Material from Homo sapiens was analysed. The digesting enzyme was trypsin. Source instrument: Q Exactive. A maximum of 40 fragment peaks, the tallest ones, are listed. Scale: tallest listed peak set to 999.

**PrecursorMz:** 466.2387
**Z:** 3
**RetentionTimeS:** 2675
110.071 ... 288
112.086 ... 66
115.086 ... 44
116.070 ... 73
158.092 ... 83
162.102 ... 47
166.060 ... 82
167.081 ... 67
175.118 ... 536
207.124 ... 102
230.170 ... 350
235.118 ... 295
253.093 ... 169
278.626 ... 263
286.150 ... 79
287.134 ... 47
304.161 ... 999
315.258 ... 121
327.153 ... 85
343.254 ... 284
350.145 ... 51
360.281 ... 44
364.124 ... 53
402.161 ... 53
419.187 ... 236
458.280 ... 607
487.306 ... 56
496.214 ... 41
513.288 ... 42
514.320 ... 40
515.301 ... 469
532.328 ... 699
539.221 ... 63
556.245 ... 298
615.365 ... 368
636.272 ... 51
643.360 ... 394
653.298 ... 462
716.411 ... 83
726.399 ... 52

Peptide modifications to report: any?
Modified: yes (a TMT 6/10/11-plex tag on the N-terminus).

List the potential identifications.
(+229.16)-LDGQTPHDER
Conf.: 0.99

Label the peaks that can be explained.
304.161 (y2) | 458.280 (b2) | 175.118 (y1) | 515.301 (b3) | 653.298 (y5) | 643.360 (b4) | 615.365 (a4) | 230.170 (tag ion) | 556.245 (y4) | 235.118 (PH internal) | 110.071 (imm. H) | 343.254 (b1) | 278.626 (y4++) | 419.187 (y3) | 253.093 (HD internal) | 315.258 (a1) | 207.124 (PH-CO internal) | 327.153 (y5++) | 158.092 (y1-NH3) | 286.150 (y2-H2O) | 112.086 (imm. R-NH3) | 539.221 (y4-NH3) | 487.306 (a3) | 402.161 (y3-NH3) | 726.399 (b5-H2O) | 636.272 (y5-NH3) | 350.145 (PHD internal) | 287.134 (y2-NH3)

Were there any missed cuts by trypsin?
None present.